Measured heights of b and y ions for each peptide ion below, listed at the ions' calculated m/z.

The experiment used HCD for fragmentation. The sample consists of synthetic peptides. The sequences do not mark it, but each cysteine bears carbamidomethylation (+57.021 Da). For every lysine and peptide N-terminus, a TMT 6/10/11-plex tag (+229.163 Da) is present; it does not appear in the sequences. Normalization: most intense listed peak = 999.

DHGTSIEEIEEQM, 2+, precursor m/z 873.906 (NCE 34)
Masse 150.058 Int. 160 [y(1)+]
Masse 278.117 Int. 80 [y(2)+]
Masse 345.197 Int. 470 [b(1)+]
Masse 420.724 Int. 140 [b(6)++]
Masse 482.256 Int. 130 [b(2)+]
Masse 485.246 Int. 549 [b(7)++]
Masse 539.278 Int. 100 [b(3)+]
Masse 549.767 Int. 999 [b(8)++]
Masse 606.309 Int. 130 [b(9)++]
Masse 640.325 Int. 160 [b(4)+]
Masse 670.830 Int. 70 [b(10)++]
Masse 727.357 Int. 240 [b(5)+]
Masse 840.441 Int. 230 [b(6)+]
Masse 969.484 Int. 190 [b(7)+]
Masse 1098.526 Int. 460 [b(8)+]
Masse 1211.611 Int. 90 [b(9)+]
Masse 1340.653 Int. 90 [b(10)+]
Masse 1469.696 Int. 60 [b(11)+]

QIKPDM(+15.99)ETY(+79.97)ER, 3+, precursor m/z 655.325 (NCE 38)
Masse 175.119 Int. 460 [y(1)+]
Masse 304.162 Int. 30 [y(2)+]
Masse 358.229 Int. 330 [b(1)+]
Masse 414.789 Int. 490 [b(3)++]
Masse 463.315 Int. 20 [b(4)++]
Masse 471.313 Int. 130 [b(2)+]
Masse 520.829 Int. 999 [b(5)++]
Masse 547.191 Int. 70 [y(3)+]
Masse 594.347 Int. 20 [b(6)++]
Masse 648.239 Int. 110 [y(4)+]
Masse 658.868 Int. 30 [b(7)++]
Masse 777.281 Int. 10 [y(5)+]
Masse 803.873 Int. 10 [y(10)++]
Masse 828.571 Int. 20 [b(3)+]
Masse 895.428 Int. 30 [b(10)++]
Masse 924.317 Int. 40 [y(6)+]
Masse 1136.397 Int. 30 [y(8)+]

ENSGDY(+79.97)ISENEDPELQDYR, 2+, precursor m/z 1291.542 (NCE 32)
Masse 175.119 Int. 60 [y(1)+]
Masse 338.182 Int. 539 [y(2)+]
Masse 359.213 Int. 80 [b(1)+]
Masse 453.209 Int. 40 [y(3)+]
Masse 473.256 Int. 80 [b(2)+]
Masse 560.288 Int. 50 [b(3)+]
Masse 581.268 Int. 40 [y(4)+]
Masse 617.309 Int. 20 [b(4)+]
Masse 694.352 Int. 80 [y(5)+]
Masse 732.336 Int. 190 [b(5)+]
Masse 920.447 Int. 999 [y(7)+]
Masse 975.366 Int. 50 [b(6)+]
Masse 1035.474 Int. 40 [y(8)+]
Masse 1088.450 Int. 70 [b(7)+]
Masse 1164.517 Int. 10 [y(9)+]
Masse 1278.560 Int. 40 [y(10)+]
Masse 1304.525 Int. 40 [b(9)+]
Masse 1407.602 Int. 10 [y(11)+]
Masse 1418.567 Int. 10 [b(10)+]
Masse 1494.634 Int. 40 [y(12)+]
Masse 1547.610 Int. 30 [b(11)+]
Masse 1607.718 Int. 10 [y(13)+]
Masse 1662.637 Int. 250 [b(12)+]
Masse 1850.748 Int. 30 [y(14)+]
Masse 1888.732 Int. 10 [b(14)+]

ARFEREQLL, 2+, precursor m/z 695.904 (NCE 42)
Masse 132.102 Int. 285 [y(1)+]
Masse 245.186 Int. 232 [y(2)+]
Masse 301.207 Int. 321 [b(1)+]
Masse 367.213 Int. 250 [b(4)++]
Masse 445.264 Int. 500 [b(5)++]
Masse 457.308 Int. 268 [b(2)+]
Masse 509.785 Int. 999 [b(6)++]
Masse 545.804 Int. 89 [y(8)++]
Masse 573.815 Int. 553 [b(7)++]
Masse 604.377 Int. 89 [b(3)+]
Masse 630.357 Int. 250 [b(8)++]
Masse 658.388 Int. 518 [y(5)+]
Masse 733.419 Int. 535 [b(4)+]
Masse 787.431 Int. 161 [y(6)+]
Masse 934.499 Int. 410 [y(7)+]
Masse 1018.563 Int. 107 [b(6)+]

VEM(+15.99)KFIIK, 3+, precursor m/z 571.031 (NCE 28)
Masse 329.239 Int. 669 [b(1)+]
Masse 376.276 Int. 699 [y(1)+]
Masse 458.281 Int. 689 [b(2)+]
Masse 481.791 Int. 290 [b(4)++]
Masse 489.360 Int. 999 [y(2)+]
Masse 553.889 Int. 390 [y(5)++]
Masse 555.325 Int. 629 [b(5)++]
Masse 602.444 Int. 569 [y(3)+]
Masse 611.867 Int. 829 [b(6)++]
Masse 627.406 Int. 699 [y(6)++]
Masse 668.409 Int. 549 [b(7)++]
Masse 691.928 Int. 749 [y(7)++]
Masse 749.512 Int. 440 [y(4)+]

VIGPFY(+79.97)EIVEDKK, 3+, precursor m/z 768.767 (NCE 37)
Masse 329.239 Int. 929 [b(1)+]
Masse 367.270 Int. 999 [y(2)++]
Masse 376.276 Int. 360 [y(1)+]
Masse 424.784 Int. 180 [y(3)++]
Masse 442.323 Int. 619 [b(2)+]
Masse 489.305 Int. 260 [y(4)++]
Masse 499.344 Int. 420 [b(3)+]
Masse 538.839 Int. 190 [y(5)++]
Masse 595.381 Int. 140 [y(6)++]
Masse 596.397 Int. 20 [b(4)+]
Masse 659.903 Int. 70 [y(7)++]
Masse 733.534 Int. 200 [y(2)+]
Masse 743.465 Int. 240 [b(5)+]
Masse 781.418 Int. 40 [y(8)++]
Masse 848.561 Int. 110 [y(3)+]
Masse 854.952 Int. 60 [y(9)++]
Masse 903.478 Int. 190 [y(10)++]
Masse 931.989 Int. 340 [y(11)++]
Masse 965.012 Int. 40 [b(12)++]
Masse 977.603 Int. 180 [y(4)+]
Masse 986.495 Int. 60 [b(6)+]
Masse 988.531 Int. 170 [y(12)++]
Masse 1076.672 Int. 160 [y(5)+]
Masse 1115.538 Int. 120 [b(7)+]
Masse 1189.756 Int. 70 [y(6)+]
Masse 1228.622 Int. 60 [b(8)+]
Masse 1318.798 Int. 40 [y(7)+]
Masse 1327.690 Int. 40 [b(9)+]
Masse 1456.733 Int. 30 [b(10)+]
Masse 1571.760 Int. 40 [b(11)+]

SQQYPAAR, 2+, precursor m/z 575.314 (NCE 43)
Masse 175.119 Int. 999 [y(1)+]
Masse 246.156 Int. 40 [y(2)+]
Masse 317.193 Int. 130 [y(3)+]
Masse 414.246 Int. 200 [y(4)+]
Masse 445.261 Int. 280 [b(2)+]
Masse 573.319 Int. 460 [b(3)+]
Masse 577.309 Int. 90 [y(5)+]
Masse 705.368 Int. 40 [y(6)+]
Masse 736.383 Int. 260 [b(4)+]
Masse 975.510 Int. 70 [b(7)+]

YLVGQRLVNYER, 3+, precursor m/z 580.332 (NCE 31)
Masse 175.119 Int. 729 [y(1)+]
Masse 304.162 Int. 30 [y(2)+]
Masse 393.234 Int. 110 [b(1)+]
Masse 467.225 Int. 50 [y(3)+]
Masse 473.787 Int. 270 [b(6)++]
Masse 475.264 Int. 30 [y(7)++]
Masse 506.318 Int. 260 [b(2)+]
Masse 539.294 Int. 10 [y(8)++]
Masse 567.804 Int. 40 [y(9)++]
Masse 579.863 Int. 370 [b(8)++]
Masse 605.386 Int. 320 [b(3)+]
Masse 617.339 Int. 60 [y(10)++]
Masse 636.885 Int. 450 [b(9)++]
Masse 662.407 Int. 130 [b(4)+]
Masse 673.881 Int. 170 [y(11)++]
Masse 680.336 Int. 250 [y(5)+]
Masse 718.417 Int. 260 [b(10)++]
Masse 782.938 Int. 999 [b(11)++]
Masse 790.466 Int. 90 [b(5)+]
Masse 793.420 Int. 589 [y(6)+]

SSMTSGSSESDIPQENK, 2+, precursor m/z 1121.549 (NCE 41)
Masse 317.202 Int. 190 [b(1)+]
Masse 376.276 Int. 170 [y(1)+]
Masse 404.234 Int. 190 [b(2)+]
Masse 490.319 Int. 220 [y(2)+]
Masse 535.275 Int. 210 [b(3)+]
Masse 619.361 Int. 230 [y(3)+]
Masse 636.322 Int. 230 [b(4)+]
Masse 723.354 Int. 120 [b(5)+]
Masse 747.420 Int. 50 [y(4)+]
Masse 780.376 Int. 140 [b(6)+]
Masse 844.473 Int. 939 [y(5)+]
Masse 867.408 Int. 170 [b(7)+]
Masse 954.440 Int. 100 [b(8)+]
Masse 957.557 Int. 140 [y(6)+]
Masse 1083.483 Int. 130 [b(9)+]
Masse 1159.616 Int. 50 [y(8)+]
Masse 1170.515 Int. 50 [b(10)+]
Masse 1285.542 Int. 999 [b(11)+]
Masse 1398.626 Int. 130 [b(12)+]

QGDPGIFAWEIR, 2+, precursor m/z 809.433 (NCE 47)
Masse 175.119 Int. 729 [y(1)+]
Masse 288.203 Int. 609 [y(2)+]
Masse 358.229 Int. 300 [b(1)+]
Masse 417.246 Int. 50 [y(3)+]
Masse 530.277 Int. 999 [b(3)+]
Masse 603.325 Int. 40 [y(4)+]
Masse 627.330 Int. 30 [b(4)+]
Masse 674.362 Int. 30 [y(5)+]
Masse 684.351 Int. 330 [b(5)+]
Masse 797.435 Int. 200 [b(6)+]
Masse 821.430 Int. 30 [y(6)+]
Masse 934.515 Int. 10 [y(7)+]
Masse 944.504 Int. 70 [b(7)+]
Masse 991.536 Int. 20 [y(8)+]
Masse 1015.541 Int. 30 [b(8)+]
Masse 1088.589 Int. 280 [y(9)+]

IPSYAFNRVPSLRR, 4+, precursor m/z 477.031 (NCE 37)
Masse 175.119 Int. 629 [y(1)+]
Masse 222.656 Int. 30 [y(3)++]
Masse 295.191 Int. 10 [y(7)+++]
Masse 314.698 Int. 80 [y(5)++]
Masse 331.220 Int. 30 [y(2)+]
Masse 333.205 Int. 20 [y(8)+++]
Masse 343.254 Int. 999 [b(1)+]
Masse 364.232 Int. 40 [y(6)++]
Masse 382.228 Int. 70 [y(9)+++]
Masse 405.907 Int. 130 [y(10)+++]
Masse 440.307 Int. 30 [b(2)+]
Masse 442.283 Int. 20 [y(7)++]
Masse 444.304 Int. 20 [y(3)+]
Masse 460.262 Int. 100 [y(11)+++]
Masse 499.304 Int. 40 [y(8)++]
Masse 521.623 Int. 410 [y(13)+++]
Masse 527.339 Int. 939 [b(3)+]
Masse 531.336 Int. 40 [y(4)+]
Masse 572.839 Int. 290 [y(9)++]
Masse 577.668 Int. 90 [b(13)+++]
Masse 589.830 Int. 80 [b(8)++]
Masse 608.357 Int. 330 [y(10)++]
Masse 628.389 Int. 80 [y(5)+]
Masse 639.364 Int. 30 [b(9)++]
Masse 689.889 Int. 130 [y(11)++]
Masse 690.402 Int. 350 [b(4)+]
Masse 731.406 Int. 20 [b(11)++]
Masse 733.405 Int. 160 [y(12)++]
Masse 761.440 Int. 110 [b(5)+]
Masse 781.931 Int. 150 [y(13)++]